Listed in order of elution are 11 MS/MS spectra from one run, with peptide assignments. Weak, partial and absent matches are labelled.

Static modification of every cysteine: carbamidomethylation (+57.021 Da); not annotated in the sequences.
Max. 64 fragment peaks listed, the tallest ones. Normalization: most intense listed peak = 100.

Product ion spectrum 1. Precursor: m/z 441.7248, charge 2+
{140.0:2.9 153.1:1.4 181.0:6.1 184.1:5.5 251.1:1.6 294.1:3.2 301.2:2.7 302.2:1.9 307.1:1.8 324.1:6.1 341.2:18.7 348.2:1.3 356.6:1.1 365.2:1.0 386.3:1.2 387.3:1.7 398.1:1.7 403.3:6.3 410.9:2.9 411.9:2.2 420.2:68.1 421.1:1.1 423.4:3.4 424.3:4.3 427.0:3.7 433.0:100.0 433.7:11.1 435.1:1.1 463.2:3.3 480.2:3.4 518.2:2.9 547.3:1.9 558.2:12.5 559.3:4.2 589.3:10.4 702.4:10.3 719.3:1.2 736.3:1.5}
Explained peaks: 403.3: y4, 518.2: y5, 589.3: y6, 702.4: y7, 181.0: b1, 294.1: b2, 480.2: b4, 736.3: b7, 463.2: b4-NH3, 433.0: prec-H2O^2, 433.7: prec-NH3^2
Candidate sequences: {"[Carbamyl]-HLADQGAK": "90%"}

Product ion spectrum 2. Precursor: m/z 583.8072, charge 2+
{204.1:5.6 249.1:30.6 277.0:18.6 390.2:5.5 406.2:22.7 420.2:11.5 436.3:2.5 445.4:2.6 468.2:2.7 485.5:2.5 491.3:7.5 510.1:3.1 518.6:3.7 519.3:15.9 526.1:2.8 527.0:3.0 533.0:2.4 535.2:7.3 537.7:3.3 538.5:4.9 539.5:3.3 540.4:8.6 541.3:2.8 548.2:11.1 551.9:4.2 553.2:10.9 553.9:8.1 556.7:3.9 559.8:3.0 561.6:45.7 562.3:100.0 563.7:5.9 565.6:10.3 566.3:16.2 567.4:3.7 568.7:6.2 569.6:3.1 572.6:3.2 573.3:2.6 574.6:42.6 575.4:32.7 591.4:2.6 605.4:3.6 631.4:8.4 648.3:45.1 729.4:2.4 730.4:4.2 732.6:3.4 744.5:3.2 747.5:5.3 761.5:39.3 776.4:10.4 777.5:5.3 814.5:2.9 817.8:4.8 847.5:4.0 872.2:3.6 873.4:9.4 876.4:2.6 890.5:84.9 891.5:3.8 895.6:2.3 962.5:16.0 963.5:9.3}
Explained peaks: 204.1: y2, 420.2: y4, 591.4: y5, 648.3: y6, 761.5: y7, 890.5: y8, 277.0: b2, 406.2: b3, 519.3: b4, 747.5: b6, 963.5: b8, 573.3: y5-H2O, 873.4: y8-NH3, 729.4: b6-H2O, 730.4: b6-NH3, 249.1: a2, 491.3: a4, 574.6: prec-H2O^2, 891.5: y8 iso1
Candidate sequences: {"YIEIGK[Carbamyl]SEGK": "90%"}

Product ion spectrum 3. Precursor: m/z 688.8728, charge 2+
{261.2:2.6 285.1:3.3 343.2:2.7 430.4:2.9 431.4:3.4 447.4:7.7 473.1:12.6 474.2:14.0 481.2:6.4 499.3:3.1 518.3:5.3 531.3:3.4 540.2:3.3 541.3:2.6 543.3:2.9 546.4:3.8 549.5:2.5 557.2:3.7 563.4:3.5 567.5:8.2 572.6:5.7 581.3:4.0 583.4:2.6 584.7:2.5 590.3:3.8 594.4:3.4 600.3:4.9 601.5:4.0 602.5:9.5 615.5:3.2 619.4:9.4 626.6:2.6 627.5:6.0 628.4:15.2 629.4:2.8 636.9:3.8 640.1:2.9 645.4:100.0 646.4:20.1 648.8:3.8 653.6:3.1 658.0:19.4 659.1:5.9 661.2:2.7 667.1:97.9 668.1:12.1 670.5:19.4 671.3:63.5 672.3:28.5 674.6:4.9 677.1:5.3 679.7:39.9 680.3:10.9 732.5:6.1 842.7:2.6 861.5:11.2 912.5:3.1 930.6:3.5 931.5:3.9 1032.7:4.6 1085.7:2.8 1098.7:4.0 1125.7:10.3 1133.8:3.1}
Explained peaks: 261.2: y2, 447.4: y4, 518.3: y5, 619.4: y6, 732.5: y7, 861.5: y8, 431.4: y8^2, 1032.7: y9, 1133.8: y10, 567.5: y10^2, 645.4: b6, 930.6: b9, 343.2: y3-NH3, 499.3: b5-NH3, 628.4: b6-NH3, 912.5: b9-H2O, 1098.7: b11-H2O, 679.7: prec-H2O^2, 629.4: b6-NH3 iso1, 646.4: b6 iso1
Candidate sequences: {"SGVTK[Carbamyl]EITASVNK": "85%", "[Carbamyl]-SGVTKEITASVNK": "5%"}
These differ only in where the modification sits.

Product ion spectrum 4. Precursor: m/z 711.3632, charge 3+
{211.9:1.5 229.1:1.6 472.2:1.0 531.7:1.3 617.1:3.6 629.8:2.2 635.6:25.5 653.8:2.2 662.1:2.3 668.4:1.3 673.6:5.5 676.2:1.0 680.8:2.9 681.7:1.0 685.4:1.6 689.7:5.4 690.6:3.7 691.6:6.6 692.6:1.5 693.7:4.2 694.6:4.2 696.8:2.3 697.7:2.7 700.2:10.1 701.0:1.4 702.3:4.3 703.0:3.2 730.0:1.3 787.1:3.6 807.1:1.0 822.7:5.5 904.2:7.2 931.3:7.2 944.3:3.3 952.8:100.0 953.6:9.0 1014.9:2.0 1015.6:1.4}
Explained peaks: no ion series assigned
Candidate sequences: unassigned

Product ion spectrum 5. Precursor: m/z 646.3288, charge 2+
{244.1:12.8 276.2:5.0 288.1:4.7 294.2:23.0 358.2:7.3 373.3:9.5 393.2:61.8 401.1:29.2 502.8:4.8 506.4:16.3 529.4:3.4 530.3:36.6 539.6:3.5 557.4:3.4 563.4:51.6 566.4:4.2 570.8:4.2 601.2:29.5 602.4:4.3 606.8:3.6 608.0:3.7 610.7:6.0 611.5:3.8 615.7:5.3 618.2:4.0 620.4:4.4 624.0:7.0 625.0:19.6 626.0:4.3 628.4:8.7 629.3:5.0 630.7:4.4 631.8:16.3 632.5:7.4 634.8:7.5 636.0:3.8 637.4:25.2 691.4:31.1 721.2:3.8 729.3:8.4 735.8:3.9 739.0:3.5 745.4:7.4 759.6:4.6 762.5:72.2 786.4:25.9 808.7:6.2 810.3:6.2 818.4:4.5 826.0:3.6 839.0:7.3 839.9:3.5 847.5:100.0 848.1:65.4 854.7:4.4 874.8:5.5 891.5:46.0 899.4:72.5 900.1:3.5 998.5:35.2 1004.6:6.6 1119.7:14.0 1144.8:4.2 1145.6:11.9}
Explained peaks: 294.2: y2, 393.2: y3, 506.4: y4, 563.4: y5, 691.4: y6, 762.5: y7, 891.5: y8, 1004.6: y9, 502.8: y9^2, 1119.7: y10, 288.1: b2, 401.1: b3, 530.3: b4, 601.2: b5, 729.3: b6, 786.4: b7, 899.4: b8, 998.5: b9, 1145.6: b10, 276.2: y2-H2O, 745.4: y7-NH3, 373.3: a3, 637.4: prec-H2O^2, 602.4: b5 iso1
Candidate sequences: {"[Carbamyl]-EDLEAQGIVFK": "90%"}

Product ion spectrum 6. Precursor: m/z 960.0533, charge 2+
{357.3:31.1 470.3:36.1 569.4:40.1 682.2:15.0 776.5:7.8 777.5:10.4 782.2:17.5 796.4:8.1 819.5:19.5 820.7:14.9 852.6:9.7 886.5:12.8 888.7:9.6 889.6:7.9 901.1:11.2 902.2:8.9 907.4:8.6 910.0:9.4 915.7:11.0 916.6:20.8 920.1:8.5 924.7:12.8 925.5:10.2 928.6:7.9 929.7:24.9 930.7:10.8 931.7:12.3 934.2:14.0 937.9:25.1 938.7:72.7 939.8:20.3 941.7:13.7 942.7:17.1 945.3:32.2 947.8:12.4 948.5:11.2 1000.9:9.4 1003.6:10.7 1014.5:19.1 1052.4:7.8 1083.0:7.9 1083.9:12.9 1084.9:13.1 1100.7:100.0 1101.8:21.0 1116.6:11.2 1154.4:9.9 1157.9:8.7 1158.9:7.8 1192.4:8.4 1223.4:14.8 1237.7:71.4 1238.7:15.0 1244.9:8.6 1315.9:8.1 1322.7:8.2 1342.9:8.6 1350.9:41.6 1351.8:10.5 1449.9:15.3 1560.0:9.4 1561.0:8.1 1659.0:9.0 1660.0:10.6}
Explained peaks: no ion series assigned
Candidate sequences: unidentified

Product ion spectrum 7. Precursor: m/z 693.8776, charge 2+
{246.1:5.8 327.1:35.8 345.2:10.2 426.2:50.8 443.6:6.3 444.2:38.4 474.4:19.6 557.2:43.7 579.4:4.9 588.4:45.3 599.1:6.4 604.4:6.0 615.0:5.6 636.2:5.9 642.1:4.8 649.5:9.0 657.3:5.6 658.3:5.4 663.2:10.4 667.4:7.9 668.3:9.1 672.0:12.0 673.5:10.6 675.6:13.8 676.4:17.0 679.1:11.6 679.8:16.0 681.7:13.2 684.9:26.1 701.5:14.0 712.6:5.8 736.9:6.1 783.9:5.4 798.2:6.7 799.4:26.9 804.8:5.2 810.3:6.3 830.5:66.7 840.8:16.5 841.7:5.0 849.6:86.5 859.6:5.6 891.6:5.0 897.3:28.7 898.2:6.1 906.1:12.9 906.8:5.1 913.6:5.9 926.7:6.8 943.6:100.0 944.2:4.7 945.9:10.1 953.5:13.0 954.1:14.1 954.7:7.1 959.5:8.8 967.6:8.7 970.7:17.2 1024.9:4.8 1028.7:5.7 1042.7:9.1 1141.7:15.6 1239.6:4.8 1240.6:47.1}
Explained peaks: 246.1: y2, 474.4: y4, 588.4: y5, 701.5: y6, 830.5: y7, 943.6: y8, 1042.7: y9, 345.2: b3, 444.2: b4, 557.2: b5, 799.4: b7, 913.6: b8, 1141.7: b10, 1240.6: b11, 327.1: b3-H2O, 426.2: b4-H2O, 668.3: b6-H2O, 684.9: prec-H2O^2
Candidate sequences: {"[Carbamyl]-EATVLELNDLVK": "90%"}

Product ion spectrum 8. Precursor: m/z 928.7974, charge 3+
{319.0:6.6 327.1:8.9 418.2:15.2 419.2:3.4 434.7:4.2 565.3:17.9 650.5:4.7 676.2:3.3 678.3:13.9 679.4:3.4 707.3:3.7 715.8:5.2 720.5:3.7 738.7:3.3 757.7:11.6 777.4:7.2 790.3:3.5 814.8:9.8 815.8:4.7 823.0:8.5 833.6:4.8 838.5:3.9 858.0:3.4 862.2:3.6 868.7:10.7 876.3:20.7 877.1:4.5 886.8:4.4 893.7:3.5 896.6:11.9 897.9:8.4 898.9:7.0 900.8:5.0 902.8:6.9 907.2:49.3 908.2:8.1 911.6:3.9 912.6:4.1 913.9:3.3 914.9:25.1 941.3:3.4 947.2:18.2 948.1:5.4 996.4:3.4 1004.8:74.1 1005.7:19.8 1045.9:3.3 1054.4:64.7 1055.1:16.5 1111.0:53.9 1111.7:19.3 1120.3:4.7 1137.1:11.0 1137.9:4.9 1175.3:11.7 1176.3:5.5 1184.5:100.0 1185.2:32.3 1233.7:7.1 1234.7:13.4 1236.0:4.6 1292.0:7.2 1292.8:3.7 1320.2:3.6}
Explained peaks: 868.7: y8, 707.3: y13^2, 757.7: y14^2, 814.8: y15^2, 896.6: y16^2, 947.2: y17^2, 1004.8: y18^2, 1054.4: y19^2, 1111.0: y20^2, 1184.5: y21^2, 1233.7: y22^2, 823.0: y22^3, 876.3: y23^3, 319.0: b2, 418.2: b3, 565.3: b4, 678.3: b5, 777.4: b6, 893.7: b15^2, 1234.7: b21^2, 1175.3: y21-H2O^2, 419.2: b3 iso1, 679.4: b5 iso1
Candidate sequences: {"[Carbamyl]-DCVFLVDTYDTLRSGMPNAIRVAK": "90%"}

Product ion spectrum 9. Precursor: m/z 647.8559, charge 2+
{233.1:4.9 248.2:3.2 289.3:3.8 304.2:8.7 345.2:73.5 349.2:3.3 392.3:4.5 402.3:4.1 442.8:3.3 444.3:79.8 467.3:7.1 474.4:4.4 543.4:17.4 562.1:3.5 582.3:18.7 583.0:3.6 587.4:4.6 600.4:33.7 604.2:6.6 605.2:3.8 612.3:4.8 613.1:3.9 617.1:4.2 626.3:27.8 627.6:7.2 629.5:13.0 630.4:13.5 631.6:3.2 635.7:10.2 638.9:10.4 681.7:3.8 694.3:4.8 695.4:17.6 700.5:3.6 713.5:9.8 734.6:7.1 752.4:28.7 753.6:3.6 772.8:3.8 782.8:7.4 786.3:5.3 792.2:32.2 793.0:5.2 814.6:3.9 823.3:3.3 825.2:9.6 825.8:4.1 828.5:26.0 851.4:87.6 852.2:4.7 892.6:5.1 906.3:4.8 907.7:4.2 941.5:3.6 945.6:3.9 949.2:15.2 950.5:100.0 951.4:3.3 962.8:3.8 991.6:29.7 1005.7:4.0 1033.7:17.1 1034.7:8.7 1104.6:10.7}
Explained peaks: 248.2: y2, 345.2: y3, 444.3: y4, 543.4: y5, 600.4: y6, 713.5: y7, 828.5: y8, 991.6: y9, 1104.6: y10, 304.2: b2, 467.3: b3, 582.3: b4, 695.4: b5, 752.4: b6, 851.4: b7, 950.5: b8, 638.9: prec-H2O^2, 852.2: b7 iso1, 951.4: b8 iso1
Candidate sequences: {"[Carbamyl]-FLYDIGVVPTK": "90%"}

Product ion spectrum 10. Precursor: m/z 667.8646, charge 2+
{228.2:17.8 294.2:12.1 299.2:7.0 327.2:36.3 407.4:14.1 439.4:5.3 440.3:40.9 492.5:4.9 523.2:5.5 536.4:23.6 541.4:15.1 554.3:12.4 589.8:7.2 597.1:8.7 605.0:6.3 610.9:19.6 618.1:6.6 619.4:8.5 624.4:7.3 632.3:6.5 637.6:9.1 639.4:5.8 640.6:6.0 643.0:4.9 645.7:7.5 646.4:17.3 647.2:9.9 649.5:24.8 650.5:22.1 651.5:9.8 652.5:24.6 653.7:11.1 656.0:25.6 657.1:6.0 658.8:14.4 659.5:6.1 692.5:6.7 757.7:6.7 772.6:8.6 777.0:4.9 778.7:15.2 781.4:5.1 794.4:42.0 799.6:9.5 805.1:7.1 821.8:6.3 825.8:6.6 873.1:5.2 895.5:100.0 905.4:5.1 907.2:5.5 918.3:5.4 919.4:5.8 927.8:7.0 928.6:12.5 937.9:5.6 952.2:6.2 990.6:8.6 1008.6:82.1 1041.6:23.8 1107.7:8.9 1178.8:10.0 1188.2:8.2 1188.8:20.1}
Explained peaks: 294.2: y2, 407.4: y3, 536.4: y4, 794.4: y6, 895.5: y7, 1008.6: y8, 1107.7: y9, 554.3: y9^2, 1178.8: y10, 589.8: y10^2, 228.2: b2, 327.2: b3, 440.3: b4, 541.4: b5, 799.6: b7, 928.6: b8, 1041.6: b9, 990.6: y8-H2O, 781.4: b7-H2O, 299.2: a3, 658.8: prec-H2O^2
Candidate sequences: {"[Carbamyl]-LAVITEEELFK": "90%"}

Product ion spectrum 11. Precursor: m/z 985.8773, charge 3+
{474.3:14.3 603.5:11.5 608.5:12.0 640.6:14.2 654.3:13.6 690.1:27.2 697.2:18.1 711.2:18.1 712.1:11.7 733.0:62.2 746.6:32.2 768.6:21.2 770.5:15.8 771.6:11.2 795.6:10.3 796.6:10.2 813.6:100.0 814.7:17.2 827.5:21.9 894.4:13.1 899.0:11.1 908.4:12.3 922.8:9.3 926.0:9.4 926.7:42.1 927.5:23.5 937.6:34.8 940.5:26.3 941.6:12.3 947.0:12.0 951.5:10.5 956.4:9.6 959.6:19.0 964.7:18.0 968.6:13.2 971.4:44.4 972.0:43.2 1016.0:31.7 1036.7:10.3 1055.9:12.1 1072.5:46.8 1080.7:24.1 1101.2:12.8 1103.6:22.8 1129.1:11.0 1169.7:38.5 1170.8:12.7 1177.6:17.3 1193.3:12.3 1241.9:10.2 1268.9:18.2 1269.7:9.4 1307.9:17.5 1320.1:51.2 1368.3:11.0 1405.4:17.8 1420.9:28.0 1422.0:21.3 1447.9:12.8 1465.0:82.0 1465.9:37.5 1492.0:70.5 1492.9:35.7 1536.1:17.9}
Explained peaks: 474.3: y4, 603.5: y5, 813.6: y7, 926.7: y8, 1169.7: y10, 1268.9: y11, 1465.0: y13, 733.0: y13^2, 1536.1: y14, 768.6: y14^2, 827.5: b7, 940.5: b8, 1103.6: b9, 1307.9: b11, 654.3: b11^2, 1420.9: b12, 1492.0: b13, 746.6: b13^2, 1016.0: b18^2, 1072.5: b19^2, 1241.9: b22^2, 1320.1: b24^2, 1447.9: y13-NH3, 814.7: y7 iso1, 927.5: y8 iso1, 941.6: b8 iso1, 1170.8: y10 iso1, 1269.7: y11 iso1, 1422.0: b12 iso1, 1465.9: y13 iso1, 1492.9: b13 iso1
Candidate sequences: {"EEAERLVIYGFLAPVVNELPIEGVK[Carbamyl]K": "90%"}

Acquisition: Derived from Bacillus subtilis subsp. subtilis str. 168. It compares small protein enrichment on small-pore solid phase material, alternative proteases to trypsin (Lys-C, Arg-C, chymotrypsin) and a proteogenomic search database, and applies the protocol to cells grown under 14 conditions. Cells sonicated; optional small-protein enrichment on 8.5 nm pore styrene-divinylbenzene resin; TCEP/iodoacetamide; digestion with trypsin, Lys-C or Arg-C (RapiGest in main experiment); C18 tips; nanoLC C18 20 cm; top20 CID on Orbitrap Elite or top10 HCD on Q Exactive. Sample details: strain: 168 trp+; material: cells; extract: Lys-C digest; method: LTQ Orbitrap Elite, CID. The digest was prepared with trypsin. Fragmentation was carried out by CID. Fragment m/z values are accurate only to about 0.5.